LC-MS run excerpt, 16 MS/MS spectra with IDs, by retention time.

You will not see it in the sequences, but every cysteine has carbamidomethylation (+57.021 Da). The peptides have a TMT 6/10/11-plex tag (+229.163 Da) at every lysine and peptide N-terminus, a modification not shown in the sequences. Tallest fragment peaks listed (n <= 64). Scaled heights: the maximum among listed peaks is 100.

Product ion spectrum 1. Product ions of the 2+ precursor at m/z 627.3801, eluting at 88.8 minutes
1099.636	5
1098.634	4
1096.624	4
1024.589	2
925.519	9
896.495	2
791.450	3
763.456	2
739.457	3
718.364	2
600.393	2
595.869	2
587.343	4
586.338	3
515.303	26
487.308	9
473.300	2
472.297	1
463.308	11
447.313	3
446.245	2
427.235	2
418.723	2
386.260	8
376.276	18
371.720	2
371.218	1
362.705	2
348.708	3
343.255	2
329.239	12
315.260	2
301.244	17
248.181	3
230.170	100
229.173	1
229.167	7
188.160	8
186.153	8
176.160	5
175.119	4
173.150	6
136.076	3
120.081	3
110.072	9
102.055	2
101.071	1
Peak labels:
376.28	y1
463.31	y2
739.46	y4
925.52	y6
329.24	b1
386.26	b2
515.30	b3
791.45	b5
301.24	a1
487.31	a3
763.46	a5
102.06	Imm-E
136.08	Imm-Y
230.17	intact tag
Match: VGEIYSK
Conf.: probable
PTMs: only the fixed ones
Formula: C52[13C]8H98N10[15N]2O16

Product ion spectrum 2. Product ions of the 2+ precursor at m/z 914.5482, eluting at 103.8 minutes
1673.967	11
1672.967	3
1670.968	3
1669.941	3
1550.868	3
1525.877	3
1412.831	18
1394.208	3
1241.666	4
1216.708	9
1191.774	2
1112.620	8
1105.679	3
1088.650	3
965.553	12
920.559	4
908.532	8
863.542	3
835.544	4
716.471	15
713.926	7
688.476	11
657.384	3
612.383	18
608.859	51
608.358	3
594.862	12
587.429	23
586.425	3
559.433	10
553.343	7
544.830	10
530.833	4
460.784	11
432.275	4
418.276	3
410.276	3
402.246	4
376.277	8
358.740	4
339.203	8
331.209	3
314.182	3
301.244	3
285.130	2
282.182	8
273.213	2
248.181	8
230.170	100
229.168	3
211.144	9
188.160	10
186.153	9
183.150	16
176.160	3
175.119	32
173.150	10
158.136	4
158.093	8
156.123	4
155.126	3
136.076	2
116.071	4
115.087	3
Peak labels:
175.12	y1
331.21	y3
402.25	y4
612.38	y6
908.53	y9
965.55	y10
1112.62	y11
1241.67	y12
587.43	b1
716.47	b2
863.54	b3
920.56	b4
1088.65	b6
544.83	b6++
1216.71	b7
608.86	b7++
657.38	b8++
713.93	b9++
158.09	y1-NH3
314.18	y3-NH3
559.43	a1
688.48	a2
835.54	a3
183.15	int. PL-CO
211.14	int. PL
282.18	int. PLA
339.20	int. QPL
230.17	intact tag
Match: KEFGPAQPLAGVR
Conf.: confident
PTMs: only the fixed ones
Formula: C78[13C]8H140N20[15N]2O21

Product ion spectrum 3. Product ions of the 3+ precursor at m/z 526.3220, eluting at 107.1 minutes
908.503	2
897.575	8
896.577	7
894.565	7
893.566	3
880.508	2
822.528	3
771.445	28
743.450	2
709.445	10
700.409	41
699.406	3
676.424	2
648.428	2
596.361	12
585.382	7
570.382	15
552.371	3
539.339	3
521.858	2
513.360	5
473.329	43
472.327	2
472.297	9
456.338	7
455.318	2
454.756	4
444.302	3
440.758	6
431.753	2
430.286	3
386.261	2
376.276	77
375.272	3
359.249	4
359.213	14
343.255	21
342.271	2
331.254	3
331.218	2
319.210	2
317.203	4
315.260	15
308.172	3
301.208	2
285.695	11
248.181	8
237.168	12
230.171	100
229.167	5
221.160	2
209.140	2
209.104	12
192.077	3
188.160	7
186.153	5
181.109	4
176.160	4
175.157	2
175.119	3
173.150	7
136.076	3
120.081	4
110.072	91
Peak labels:
376.28	y1
473.33	y2
237.17	y2++
570.38	y3
285.70	y3++
359.21	b1
472.30	b2
585.38	b3
700.41	b4
771.45	b5
908.50	b6
454.76	b6++
359.25	y1-NH3
455.32	y2-H2O
552.37	y3-H2O
331.22	a1
444.30	a2
743.45	a5
880.51	a6
181.11	int. AH-CO
209.10	int. AH
308.17	int. AHV
110.07	Imm-H
230.17	intact tag
Match: EILDAHVPPK
Conf.: confident
PTMs: only the fixed ones
Formula: C67[13C]8H123N15[15N]2O19

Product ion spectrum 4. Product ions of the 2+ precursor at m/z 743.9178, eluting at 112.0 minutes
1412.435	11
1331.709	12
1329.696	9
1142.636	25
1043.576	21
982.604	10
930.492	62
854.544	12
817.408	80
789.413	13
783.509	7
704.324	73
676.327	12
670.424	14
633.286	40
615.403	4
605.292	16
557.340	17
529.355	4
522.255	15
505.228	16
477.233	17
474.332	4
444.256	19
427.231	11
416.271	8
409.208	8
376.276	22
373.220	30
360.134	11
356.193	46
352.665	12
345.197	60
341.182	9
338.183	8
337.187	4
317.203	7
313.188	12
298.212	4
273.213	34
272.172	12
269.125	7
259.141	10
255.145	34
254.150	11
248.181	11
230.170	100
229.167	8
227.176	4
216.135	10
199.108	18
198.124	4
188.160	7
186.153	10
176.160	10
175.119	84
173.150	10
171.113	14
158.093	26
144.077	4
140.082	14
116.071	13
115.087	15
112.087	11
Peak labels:
175.12	y1
373.22	y3
444.26	y4
557.34	y5
670.42	y6
783.51	y7
854.54	y8
982.60	y9
1142.64	y10
345.20	b1
505.23	b2
633.29	b3
704.32	b4
817.41	b5
930.49	b6
1043.58	b7
158.09	y1-NH3
259.14	y2-NH3
356.19	y3-NH3
427.23	y4-NH3
317.20	a1
477.23	a2
605.29	a3
676.33	a4
789.41	a5
171.11	int. PT-CO
199.11	int. PT
227.18	int. LI
298.21	int. ALI
313.19	int. QAL
360.13	int. CQA
112.09	Imm-R-NH3
230.17	intact tag
Match: DCQALILAPTR
Conf.: confident
PTMs: only the fixed ones
Formula: C61[13C]4H112N17[15N]O19S

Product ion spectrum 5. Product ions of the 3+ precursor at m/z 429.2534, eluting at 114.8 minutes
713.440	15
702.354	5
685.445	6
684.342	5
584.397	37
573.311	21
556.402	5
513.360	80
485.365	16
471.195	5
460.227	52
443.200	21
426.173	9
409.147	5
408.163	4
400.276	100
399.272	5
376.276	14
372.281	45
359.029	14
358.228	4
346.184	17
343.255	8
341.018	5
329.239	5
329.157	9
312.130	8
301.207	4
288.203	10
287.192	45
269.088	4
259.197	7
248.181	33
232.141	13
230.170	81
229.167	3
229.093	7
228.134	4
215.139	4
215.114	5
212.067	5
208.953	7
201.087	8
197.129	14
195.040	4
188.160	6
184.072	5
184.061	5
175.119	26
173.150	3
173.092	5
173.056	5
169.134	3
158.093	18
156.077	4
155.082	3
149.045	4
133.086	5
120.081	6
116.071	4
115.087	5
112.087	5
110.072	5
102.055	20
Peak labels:
175.12	y1
232.14	y2
346.18	y3
460.23	y4
573.31	y5
702.35	y6
287.19	b1
400.28	b2
513.36	b3
584.40	b4
713.44	b5
158.09	y1-NH3
215.11	y2-NH3
329.16	y3-NH3
443.20	y4-NH3
684.34	y6-H2O
259.20	a1
372.28	a2
485.37	a3
556.40	a4
685.45	a5
173.09	int. AE-CO
201.09	int. AE
228.13	int. IN
229.09	int. NN
102.06	Imm-E
112.09	Imm-R-NH3
230.17	intact tag
Match: GLLAEINNGR
Conf.: confident
PTMs: only the fixed ones
Formula: C52[13C]4H97N16[15N]O17

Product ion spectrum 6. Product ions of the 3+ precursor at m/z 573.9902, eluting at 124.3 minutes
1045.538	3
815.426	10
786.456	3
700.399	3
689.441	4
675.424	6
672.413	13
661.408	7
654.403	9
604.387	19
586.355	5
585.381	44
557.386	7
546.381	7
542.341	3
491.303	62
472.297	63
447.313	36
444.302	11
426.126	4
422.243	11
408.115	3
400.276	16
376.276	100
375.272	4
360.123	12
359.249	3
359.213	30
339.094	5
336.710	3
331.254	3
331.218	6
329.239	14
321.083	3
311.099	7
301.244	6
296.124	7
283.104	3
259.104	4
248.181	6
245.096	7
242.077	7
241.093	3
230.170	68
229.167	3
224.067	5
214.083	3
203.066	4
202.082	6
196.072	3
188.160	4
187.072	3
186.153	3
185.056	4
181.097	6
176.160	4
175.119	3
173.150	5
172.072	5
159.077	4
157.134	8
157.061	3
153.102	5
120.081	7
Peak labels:
376.28	y1
491.30	y2
604.39	y3
675.42	y4
359.21	b1
472.30	b2
585.38	b3
672.41	b4
786.46	b5
1045.54	b8
359.25	y1-NH3
654.40	b4-H2O
331.22	a1
444.30	a2
557.39	a3
159.08	int. DA-CO
172.07	int. NG
185.06	int. SD-H2O
187.07	int. DA
202.08	int. SN
203.07	int. SD
241.09	int. SNG-H2O
259.10	int. SNG
230.17	intact tag
Match: ELISNGSDALDK
Conf.: confident
PTMs: only the fixed ones
Formula: C68[13C]8H128N16[15N]2O26

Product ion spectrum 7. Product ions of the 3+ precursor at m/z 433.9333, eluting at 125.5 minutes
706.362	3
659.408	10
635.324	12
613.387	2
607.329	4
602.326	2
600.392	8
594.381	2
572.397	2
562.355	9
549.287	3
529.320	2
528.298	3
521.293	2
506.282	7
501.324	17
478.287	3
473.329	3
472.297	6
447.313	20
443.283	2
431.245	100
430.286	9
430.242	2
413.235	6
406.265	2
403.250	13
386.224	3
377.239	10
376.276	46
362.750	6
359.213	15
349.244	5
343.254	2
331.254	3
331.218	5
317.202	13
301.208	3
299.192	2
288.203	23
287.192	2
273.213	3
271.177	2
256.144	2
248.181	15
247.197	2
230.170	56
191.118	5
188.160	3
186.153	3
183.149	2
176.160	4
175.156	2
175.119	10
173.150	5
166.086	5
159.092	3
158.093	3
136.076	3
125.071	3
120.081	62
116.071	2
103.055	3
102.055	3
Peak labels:
376.28	y1
562.36	y2
659.41	y3
317.20	b1
431.25	b2
528.30	b3
413.24	b2-H2O
403.25	a2
159.09	Imm-W
230.17	intact tag
Match: SNPLPWK
Conf.: confident
PTMs: only the fixed ones
Formula: C56[13C]8H100N12[15N]2O14

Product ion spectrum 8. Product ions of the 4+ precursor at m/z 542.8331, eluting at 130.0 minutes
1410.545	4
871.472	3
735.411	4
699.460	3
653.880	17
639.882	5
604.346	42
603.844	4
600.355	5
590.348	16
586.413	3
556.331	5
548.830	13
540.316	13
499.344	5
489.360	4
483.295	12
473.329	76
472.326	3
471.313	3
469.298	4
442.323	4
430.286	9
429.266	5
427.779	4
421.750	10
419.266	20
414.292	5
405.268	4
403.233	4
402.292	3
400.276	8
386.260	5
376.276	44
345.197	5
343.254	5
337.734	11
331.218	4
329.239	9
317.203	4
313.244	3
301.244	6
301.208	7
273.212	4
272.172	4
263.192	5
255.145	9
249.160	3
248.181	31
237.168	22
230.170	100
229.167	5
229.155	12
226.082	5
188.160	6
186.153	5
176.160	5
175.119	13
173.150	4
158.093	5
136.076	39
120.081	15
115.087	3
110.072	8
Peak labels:
376.28	y1
473.33	y2
237.17	y2++
586.41	y3
317.20	b1
337.73	b2++
419.27	b3++
483.30	b4++
540.32	b5++
604.35	b6++
653.88	b7++
735.41	b8++
136.08	Imm-Y
230.17	intact tag
Match: SKYQNQVYLLPK
Conf.: confident
PTMs: only the fixed ones
Formula: C93[13C]12H169N20[15N]3O25

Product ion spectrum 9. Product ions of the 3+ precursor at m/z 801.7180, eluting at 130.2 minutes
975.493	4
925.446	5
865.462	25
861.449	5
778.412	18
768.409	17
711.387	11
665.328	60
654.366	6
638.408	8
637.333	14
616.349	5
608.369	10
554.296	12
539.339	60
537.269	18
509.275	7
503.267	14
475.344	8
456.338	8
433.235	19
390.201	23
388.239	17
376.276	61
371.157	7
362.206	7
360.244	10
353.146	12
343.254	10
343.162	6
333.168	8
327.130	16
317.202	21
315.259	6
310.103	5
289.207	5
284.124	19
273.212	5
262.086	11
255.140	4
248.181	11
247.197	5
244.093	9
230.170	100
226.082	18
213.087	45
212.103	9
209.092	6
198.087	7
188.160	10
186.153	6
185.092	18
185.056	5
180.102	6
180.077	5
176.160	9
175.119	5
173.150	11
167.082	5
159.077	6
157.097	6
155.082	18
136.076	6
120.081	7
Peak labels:
376.28	y1
539.34	y2
654.37	y3
711.39	y4
768.41	y5
865.46	y6
433.24	y6++
390.20	b1
537.27	b2
665.33	b3
778.41	b4
925.45	b5
503.27	y8-H2O++
861.45	b5-CH4SO
975.49	b6-CH4SO
362.21	a1
509.28	a2
637.33	a3
155.08	int. PG
157.10	int. SP-CO
159.08	int. AS
167.08	int. SP-H2O
185.09	int. SP
212.10	int. PGG
213.09	int. PD
226.08	int. NE-H2O
244.09	int. NE
262.09	int. M(+15.99)N
284.12	int. PDA
327.13	int. PGGD
371.16	int. PDAS
120.08	Imm-F
136.08	Imm-Y
230.17	intact tag
Match: CFQIM(+15.99)NEPDASPGGDYK
Conf.: confident
PTMs: oxidation on M5
Formula: C98[13C]8H161N23[15N]2O34S2

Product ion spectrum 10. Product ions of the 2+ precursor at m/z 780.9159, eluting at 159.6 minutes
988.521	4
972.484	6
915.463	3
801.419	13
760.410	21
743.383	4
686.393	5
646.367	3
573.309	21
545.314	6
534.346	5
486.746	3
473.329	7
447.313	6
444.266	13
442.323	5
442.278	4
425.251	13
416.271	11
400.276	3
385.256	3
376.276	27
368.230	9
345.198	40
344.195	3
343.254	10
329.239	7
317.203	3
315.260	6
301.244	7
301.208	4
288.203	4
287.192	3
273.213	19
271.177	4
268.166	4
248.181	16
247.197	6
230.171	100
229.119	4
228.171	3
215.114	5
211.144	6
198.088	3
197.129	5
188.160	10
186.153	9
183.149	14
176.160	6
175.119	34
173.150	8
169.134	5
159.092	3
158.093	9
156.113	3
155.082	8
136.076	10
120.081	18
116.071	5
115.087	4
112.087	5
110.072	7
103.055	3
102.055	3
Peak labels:
175.12	y1
288.20	y2
385.26	y3
442.28	y4
646.37	y6
760.41	y7
988.52	y9
345.20	b1
444.27	b2
573.31	b3
686.39	b4
801.42	b5
915.46	b6
972.48	b7
158.09	y1-NH3
271.18	y2-NH3
368.23	y3-NH3
425.25	y4-NH3
743.38	y7-NH3
317.20	a1
416.27	a2
545.31	a3
155.08	int. GP
183.15	int. PL-CO
211.14	int. PL
229.12	int. VE
268.17	int. GPL
102.06	Imm-E
112.09	Imm-R-NH3
120.08	Imm-F
230.17	intact tag
Match: DVELDNGFGPLR
Conf.: confident
PTMs: only the fixed ones
Formula: C66[13C]4H110N17[15N]O22

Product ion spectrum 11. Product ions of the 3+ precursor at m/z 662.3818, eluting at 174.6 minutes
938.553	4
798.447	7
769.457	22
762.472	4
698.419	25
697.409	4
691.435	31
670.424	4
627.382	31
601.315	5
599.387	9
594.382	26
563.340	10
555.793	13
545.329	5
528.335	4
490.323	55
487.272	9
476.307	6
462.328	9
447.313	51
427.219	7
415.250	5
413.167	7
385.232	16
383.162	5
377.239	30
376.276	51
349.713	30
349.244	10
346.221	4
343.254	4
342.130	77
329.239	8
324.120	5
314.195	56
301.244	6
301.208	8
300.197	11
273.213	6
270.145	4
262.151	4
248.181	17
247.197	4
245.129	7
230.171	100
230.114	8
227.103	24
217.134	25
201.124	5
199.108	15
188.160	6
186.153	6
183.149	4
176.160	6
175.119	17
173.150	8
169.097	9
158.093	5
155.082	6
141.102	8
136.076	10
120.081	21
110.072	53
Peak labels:
376.28	y1
447.31	y2
594.38	y3
691.44	y4
346.22	y4++
762.47	y5
377.24	b1
490.32	b2
627.38	b3
314.20	b3++
698.42	b4
349.71	b4++
769.46	b5
385.23	b5++
555.79	b8++
349.24	a1
462.33	a2
599.39	a3
670.42	a4
141.10	int. AP-CO
169.10	int. AP
199.11	int. PE-CO
217.13	int. PF-CO
227.10	int. PE
245.13	int. PF
324.12	int. PED-H2O
342.13	int. PED
413.17	int. APED
110.07	Imm-H
120.08	Imm-F
230.17	intact tag
Match: FLHAAPEDIAPFAK
Conf.: confident
PTMs: only the fixed ones
Formula: C89[13C]8H147N19[15N]2O23

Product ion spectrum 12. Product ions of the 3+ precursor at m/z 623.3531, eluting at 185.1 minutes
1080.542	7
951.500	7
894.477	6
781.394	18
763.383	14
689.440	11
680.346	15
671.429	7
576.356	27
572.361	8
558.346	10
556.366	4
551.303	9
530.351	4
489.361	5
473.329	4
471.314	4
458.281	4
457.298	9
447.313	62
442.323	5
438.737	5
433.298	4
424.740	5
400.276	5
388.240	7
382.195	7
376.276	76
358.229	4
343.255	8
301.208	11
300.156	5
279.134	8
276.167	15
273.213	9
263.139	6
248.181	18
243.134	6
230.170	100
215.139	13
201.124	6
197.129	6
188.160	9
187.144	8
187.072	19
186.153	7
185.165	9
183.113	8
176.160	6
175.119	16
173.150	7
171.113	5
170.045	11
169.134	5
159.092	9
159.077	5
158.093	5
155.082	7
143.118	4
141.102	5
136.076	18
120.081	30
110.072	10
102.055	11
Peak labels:
376.28	y1
447.31	y2
576.36	y3
689.44	y4
301.21	b1
388.24	b2
551.30	b3
680.35	b4
781.39	b5
894.48	b6
951.50	b7
1080.54	b8
558.35	y3-H2O
671.43	y4-H2O
763.38	b5-H2O
273.21	a1
143.12	int. LG-CO
159.08	int. GE-CO
171.11	int. LG
187.07	int. GE
187.14	int. TL-CO
197.13	int. TL-H2O
215.14	int. TL
243.13	int. LE
300.16	int. LGE
102.06	Imm-E
136.08	Imm-Y
230.17	intact tag
Match: ASYETLGEVLEAK
Conf.: confident
PTMs: only the fixed ones
Formula: C78[13C]8H140N16[15N]2O27

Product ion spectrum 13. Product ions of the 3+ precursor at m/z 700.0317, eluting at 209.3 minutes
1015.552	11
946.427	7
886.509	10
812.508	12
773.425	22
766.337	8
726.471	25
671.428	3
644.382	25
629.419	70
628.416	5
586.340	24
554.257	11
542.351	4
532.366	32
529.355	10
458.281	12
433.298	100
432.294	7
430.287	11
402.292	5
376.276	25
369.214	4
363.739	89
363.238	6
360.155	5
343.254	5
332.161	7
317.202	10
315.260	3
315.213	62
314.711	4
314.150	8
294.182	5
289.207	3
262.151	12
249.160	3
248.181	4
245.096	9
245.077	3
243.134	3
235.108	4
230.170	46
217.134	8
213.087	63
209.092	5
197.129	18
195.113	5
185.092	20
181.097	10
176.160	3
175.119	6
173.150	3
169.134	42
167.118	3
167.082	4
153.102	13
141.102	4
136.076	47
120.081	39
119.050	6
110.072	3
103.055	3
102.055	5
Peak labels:
175.12	y1
262.15	y2
554.26	y4
766.34	y6
343.25	b1
458.28	b2
586.34	b3
812.51	b5
946.43	y8-CH4SO
315.26	a1
430.29	a2
102.06	Imm-E
136.08	Imm-Y
230.17	intact tag
Match: LDQLIYIPM(+15.99)PDYESR
Conf.: probable
PTMs: oxidation on M9
Formula: C92[13C]4H149N20[15N]O29S
Apparently also in the isolation window: SIVDELEPDFPPVGK, 3+, precursor 700.73. Ions: y1 376.28, y2 433.30, b3 529.36, y3 532.37, y4 629.42, b4 644.38, y5 726.47, b5 773.43, b6 886.51, b7 1015.55

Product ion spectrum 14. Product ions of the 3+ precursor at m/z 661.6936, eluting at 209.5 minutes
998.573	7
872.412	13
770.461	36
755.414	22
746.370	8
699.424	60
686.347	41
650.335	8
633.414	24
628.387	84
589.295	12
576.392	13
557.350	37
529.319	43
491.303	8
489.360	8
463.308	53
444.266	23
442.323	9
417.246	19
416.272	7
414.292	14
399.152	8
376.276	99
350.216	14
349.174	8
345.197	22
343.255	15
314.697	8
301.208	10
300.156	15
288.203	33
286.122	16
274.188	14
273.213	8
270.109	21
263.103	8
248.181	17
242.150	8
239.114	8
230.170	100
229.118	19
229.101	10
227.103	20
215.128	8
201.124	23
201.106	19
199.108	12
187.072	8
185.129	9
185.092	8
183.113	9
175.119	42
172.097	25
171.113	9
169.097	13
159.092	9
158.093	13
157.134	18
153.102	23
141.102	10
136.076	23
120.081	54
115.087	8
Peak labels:
175.12	y1
288.20	y2
417.25	y3
589.30	y5
686.35	y6
872.41	y8
345.20	b1
444.27	b2
557.35	b3
628.39	b4
699.42	b5
770.46	b6
998.57	b8
158.09	y1-NH3
416.27	a2
270.11	int. PGD
300.16	int. AID
399.15	int. EPGD
230.17	intact tag
Match: DVLAAAIDLGEPGDELR
Conf.: confident
PTMs: only the fixed ones
Formula: C83[13C]4H144N21[15N]O30

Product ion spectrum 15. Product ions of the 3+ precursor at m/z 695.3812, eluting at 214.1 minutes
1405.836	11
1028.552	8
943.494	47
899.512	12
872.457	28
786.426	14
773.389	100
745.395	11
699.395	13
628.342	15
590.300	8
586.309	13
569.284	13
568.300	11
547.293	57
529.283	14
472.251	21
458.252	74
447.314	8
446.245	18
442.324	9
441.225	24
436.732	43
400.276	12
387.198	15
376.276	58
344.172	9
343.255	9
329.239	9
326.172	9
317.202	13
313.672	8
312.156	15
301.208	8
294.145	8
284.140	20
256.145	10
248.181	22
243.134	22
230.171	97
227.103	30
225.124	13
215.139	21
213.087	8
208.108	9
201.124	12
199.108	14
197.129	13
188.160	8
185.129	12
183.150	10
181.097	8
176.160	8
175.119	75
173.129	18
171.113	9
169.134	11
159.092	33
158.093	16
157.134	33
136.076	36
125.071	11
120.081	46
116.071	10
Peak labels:
175.12	y1
458.25	y3
586.31	y4
699.40	y5
786.43	y6
899.51	y7
1028.55	y8
317.20	b1
446.25	b2
547.29	b3
773.39	b5
872.46	b6
943.49	b7
158.09	y1-NH3
344.17	y2-NH3
441.23	y3-NH3
568.30	y4-H2O
569.28	y4-NH3
529.28	b3-H2O
745.40	a5
157.13	int. AI-CO
171.11	int. VA
173.13	int. LS-CO
181.10	int. TP-H2O
185.13	int. AI
199.11	int. TP
201.12	int. LS
215.14	int. IE-CO
225.12	int. IE-H2O
227.10	int. PE
243.13	int. IE
256.15	int. PW-CO
284.14	int. PW
326.17	int. PEV
159.09	Imm-W
230.17	intact tag
Match: SETPEVAIELSLQPWR
Conf.: confident
PTMs: only the fixed ones
Formula: C91[13C]4H151N22[15N]O29

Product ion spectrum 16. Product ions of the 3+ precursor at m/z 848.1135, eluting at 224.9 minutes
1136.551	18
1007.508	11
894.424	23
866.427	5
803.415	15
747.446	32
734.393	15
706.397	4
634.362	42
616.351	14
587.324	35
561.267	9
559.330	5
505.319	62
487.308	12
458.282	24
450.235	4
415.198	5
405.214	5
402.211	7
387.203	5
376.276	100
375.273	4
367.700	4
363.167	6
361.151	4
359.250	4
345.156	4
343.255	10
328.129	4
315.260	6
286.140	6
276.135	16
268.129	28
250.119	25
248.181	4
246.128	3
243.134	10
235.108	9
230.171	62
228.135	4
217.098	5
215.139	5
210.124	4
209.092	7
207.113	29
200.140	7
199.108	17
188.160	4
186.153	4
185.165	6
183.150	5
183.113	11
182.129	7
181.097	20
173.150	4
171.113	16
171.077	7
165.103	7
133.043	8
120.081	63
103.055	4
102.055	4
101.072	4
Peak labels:
376.28	y1
505.32	y2
634.36	y3
747.45	y4
343.26	b1
458.28	b2
587.32	b3
734.39	b4
894.42	b5
1007.51	b6
1136.55	b7
359.25	y1-NH3
487.31	y2-H2O
616.35	y3-H2O
315.26	a1
559.33	a3
706.40	a4
866.43	a5
171.11	int. PT-CO
181.10	int. PT-H2O
199.11	int. PT
200.14	int. QV-CO
207.11	int. SF-CO
215.14	int. LE-CO
217.10	int. SF-H2O
228.14	int. QV
235.11	int. SF
243.13	int. LE
268.13	int. PTS-H2O
276.14	int. FQ
286.14	int. PTS
345.16	int. SFQ-H2O
363.17	int. SFQ
561.27	int. PTSFQ
101.07	Imm-Q
102.06	Imm-E
120.08	Imm-F
133.04	Imm-C(cam)
230.17	intact tag
Match: IDEFCLEPTSFQVLEEK
Conf.: confident
PTMs: only the fixed ones
Formula: C109[13C]8H182N22[15N]2O36S

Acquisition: The origin of the sample is Emiliania huxleyi. Digest: trypsin. MS2 spectra: HCD, acquired on Q Exactive HF.